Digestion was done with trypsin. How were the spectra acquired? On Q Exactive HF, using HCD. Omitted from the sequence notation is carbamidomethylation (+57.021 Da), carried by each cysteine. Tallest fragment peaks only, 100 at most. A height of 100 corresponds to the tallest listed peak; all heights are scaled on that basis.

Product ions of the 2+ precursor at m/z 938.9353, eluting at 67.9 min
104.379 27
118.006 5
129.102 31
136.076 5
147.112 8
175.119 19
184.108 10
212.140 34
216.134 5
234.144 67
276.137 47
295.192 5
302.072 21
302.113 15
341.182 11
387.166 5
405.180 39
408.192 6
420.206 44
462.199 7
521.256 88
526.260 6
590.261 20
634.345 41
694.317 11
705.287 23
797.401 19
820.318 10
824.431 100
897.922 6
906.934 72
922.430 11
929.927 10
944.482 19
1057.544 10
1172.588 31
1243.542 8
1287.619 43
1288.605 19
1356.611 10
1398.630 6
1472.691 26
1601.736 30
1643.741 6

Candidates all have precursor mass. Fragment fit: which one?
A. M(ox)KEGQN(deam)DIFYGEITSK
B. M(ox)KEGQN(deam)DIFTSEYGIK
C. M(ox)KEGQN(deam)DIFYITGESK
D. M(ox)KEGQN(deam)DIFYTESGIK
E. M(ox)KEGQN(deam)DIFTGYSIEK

Answer: C

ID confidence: high
Explained peaks:
129.10	y1-H2O
136.08	immonium Y
147.11	y1
212.14	b2-CH4SO
216.13	y2-H2O
234.14	y2
276.14	b2
341.18	b3-CH4SO
387.17	b3-H2O
405.18	b3
420.21	y4
462.20	b4
521.26	y5
526.26	b5-CH4SO
590.26	b5
634.35	y6
705.29	b6
797.40	y7
820.32	b7
906.93	parent-CH4SO²⁺
929.93	parent-H2O²⁺
944.48	y8
1057.54	y9
1172.59	y10
1243.54	b10
1287.62	y11
1356.61	b11
1398.63	y12-NH3
1472.69	y13
1601.74	y14
1643.74	b14